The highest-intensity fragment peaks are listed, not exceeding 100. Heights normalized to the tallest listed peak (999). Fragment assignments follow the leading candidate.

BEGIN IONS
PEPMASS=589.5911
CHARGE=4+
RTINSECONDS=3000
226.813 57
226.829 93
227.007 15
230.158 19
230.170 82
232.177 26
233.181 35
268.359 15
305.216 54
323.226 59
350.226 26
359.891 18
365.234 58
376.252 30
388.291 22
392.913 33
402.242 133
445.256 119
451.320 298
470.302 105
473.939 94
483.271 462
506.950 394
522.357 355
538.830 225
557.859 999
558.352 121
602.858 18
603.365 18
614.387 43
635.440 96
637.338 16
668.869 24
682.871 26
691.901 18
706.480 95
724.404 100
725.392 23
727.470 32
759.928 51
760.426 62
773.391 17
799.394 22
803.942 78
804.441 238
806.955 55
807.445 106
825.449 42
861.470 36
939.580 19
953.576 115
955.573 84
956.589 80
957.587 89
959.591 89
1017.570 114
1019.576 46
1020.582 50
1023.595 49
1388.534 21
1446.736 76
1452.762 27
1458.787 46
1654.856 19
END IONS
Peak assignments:
451.32 y(1)
522.36 y(2)
635.44 y(3)
706.48 y(4)
470.30 b(3)^2+
538.83 b(4)^2+
602.86 b(5)^2+
402.24 b(5)^3+
445.26 b(6)^3+
724.40 b(7)^2+
483.27 b(7)^3+
759.93 b(8)^2+
506.95 b(8)^3+
825.45 b(9)^2+
305.22 cleaved tag
603.37 b(5)^2+ isotope
760.43 b(8)^2+ isotope
Suggested sequence: [+304.2071]-MK[+304.2071]AHQENAMAIAK[+304.2071]
Reliability: 99%
PTMs: a TMTpro tag on the N-terminus, a TMTpro tag on K2 and a TMTpro tag on K13; Precursor error: -1.3 ppm; Intensity explained: 43%; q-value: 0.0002; Protein match: Cystathionine gamma-lyase (metB, Q6MGX4); Residues: 256-268; Observed mass: 2354.335 Da; Residues whose order the peaks leave open: M1-A3

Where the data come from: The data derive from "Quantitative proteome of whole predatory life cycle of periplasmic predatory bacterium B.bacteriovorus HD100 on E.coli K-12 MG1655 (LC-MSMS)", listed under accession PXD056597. Material from Bdellovibrio bacteriovorus HD100 was analysed. Sample conditions: strain: HD100 and K-12 MG1655; material: cell pellet; genotype: wild type; medium: Ca/HEPES buffer. Proteins were digested with trypsin. Data were collected on Orbitrap Fusion Lumos.